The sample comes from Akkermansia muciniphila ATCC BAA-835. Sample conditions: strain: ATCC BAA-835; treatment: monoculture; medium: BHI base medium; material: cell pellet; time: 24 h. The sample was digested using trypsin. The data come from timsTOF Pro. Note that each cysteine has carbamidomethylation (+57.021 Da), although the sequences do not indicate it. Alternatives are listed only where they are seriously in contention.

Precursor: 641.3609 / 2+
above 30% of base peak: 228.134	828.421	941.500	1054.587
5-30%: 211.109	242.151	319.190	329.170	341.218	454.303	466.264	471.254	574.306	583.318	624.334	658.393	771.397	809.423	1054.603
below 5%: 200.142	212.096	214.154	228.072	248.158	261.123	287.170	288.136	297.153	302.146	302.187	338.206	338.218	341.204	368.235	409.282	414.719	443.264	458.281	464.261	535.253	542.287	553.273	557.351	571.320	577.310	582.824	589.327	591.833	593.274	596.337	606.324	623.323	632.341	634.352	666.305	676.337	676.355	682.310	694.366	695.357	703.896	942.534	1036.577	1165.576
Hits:
  VQIIGFGTFATK | 99%
PTMs: none
Formula: C61H96N14O16
Calculated mass: 1280.7129 Da
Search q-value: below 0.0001
Observed mass: 1280.707 Da
Residues whose order the peaks leave open: G7-T8, F9-A10, T11-K12
Peak assignments:
248.158: y2 +TK
466.264: y4 +FA
624.334: y6 +GT
771.397: y7 +F
828.421: y8 +G
414.719: y8++
941.500: y9 +I
471.254: y9++
1054.587: y10 +I
591.833: y11++ +Q
228.134: b2 +VQ
341.218: b3 +I
454.303: b4 +I
658.393: b6 +GF
606.324: y6-H2O
1036.577: y10-H2O
582.824: y11-H2O++
583.318: y11-NH3++
211.109: b2-NH3
200.142: a2
214.154: internal-QI-CO
242.151: internal-QI